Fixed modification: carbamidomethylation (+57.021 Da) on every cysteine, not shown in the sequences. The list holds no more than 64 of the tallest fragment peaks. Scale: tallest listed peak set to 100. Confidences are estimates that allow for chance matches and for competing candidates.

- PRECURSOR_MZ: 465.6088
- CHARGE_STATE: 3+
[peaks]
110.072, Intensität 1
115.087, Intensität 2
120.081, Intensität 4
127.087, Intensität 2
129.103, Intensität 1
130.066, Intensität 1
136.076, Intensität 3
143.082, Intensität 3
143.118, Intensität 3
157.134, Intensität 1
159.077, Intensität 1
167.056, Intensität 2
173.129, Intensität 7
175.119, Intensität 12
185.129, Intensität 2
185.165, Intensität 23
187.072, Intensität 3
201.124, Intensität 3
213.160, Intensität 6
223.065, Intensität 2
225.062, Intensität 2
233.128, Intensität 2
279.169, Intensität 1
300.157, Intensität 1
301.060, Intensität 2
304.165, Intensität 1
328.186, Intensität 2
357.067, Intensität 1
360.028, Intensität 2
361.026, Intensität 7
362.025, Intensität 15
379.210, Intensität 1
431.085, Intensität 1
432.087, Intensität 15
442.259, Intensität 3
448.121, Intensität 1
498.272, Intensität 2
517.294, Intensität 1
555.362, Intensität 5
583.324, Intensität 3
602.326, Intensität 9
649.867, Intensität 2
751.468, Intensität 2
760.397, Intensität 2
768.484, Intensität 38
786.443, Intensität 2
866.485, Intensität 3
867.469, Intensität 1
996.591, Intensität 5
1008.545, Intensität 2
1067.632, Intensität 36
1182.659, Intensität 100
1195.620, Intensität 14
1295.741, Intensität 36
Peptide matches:
1. VLDALDGRPLVAR [firm]
Theoretical neutral mass: 1393.8041 Da
Cleavages seen: 8 of 12
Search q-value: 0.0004
Measured neutral mass: 1393.805 Da
Matched peaks: internal-AL-CO at 157.13, internal-DA-CO at 159.08, y1 at 175.12, internal-AL at 185.13, a2 at 185.17, internal-DA at 187.07, b2 at 213.16, internal-LDA at 300.16, b3 at 328.19, y8++ at 442.26, y5 at 555.36, y11-NH3++ at 583.32, y7 at 768.48, y8-NH3 at 866.49, y9 at 996.59, y10 at 1067.63, y11 at 1182.66, y12 at 1295.74

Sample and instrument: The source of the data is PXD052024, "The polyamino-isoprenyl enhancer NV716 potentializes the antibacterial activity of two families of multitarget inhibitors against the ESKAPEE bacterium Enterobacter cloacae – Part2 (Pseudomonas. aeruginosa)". The biological material was derived from Pseudomonas aeruginosa BWHPSA046. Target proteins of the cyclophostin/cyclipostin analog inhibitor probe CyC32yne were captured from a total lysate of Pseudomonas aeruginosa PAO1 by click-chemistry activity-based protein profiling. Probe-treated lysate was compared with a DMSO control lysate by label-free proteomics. Sample conditions: strain: PAO1; material: total cell lysate; extract: streptavidin enrichment of desthiobiotin-clicked proteins. The protease here was trypsin. Acquired on Q Exactive Plus. The peak lists were processed by MaxQuant, which moves fragments of known charge to their 1+ m/z.